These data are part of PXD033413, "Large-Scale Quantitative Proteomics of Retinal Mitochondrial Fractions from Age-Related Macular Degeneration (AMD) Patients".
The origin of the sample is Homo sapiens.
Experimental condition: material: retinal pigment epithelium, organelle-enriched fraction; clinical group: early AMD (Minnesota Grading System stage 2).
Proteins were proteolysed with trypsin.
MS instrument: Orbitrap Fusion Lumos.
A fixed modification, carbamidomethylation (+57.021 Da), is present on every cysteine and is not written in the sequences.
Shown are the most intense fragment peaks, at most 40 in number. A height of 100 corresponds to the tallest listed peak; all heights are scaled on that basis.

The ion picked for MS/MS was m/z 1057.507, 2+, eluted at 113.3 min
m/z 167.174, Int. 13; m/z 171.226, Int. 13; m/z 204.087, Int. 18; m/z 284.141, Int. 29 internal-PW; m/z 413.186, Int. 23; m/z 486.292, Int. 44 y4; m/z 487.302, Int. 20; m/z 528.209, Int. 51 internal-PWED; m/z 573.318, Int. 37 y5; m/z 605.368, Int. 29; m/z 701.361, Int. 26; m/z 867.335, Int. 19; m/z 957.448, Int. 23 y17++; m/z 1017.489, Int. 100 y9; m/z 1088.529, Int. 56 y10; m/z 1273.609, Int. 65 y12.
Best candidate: LSPWEDLGQAPTMDSPLEK, 90%
Intensity explained: 72%
Organism: Homo sapiens
Observed mass: 2112.999 Da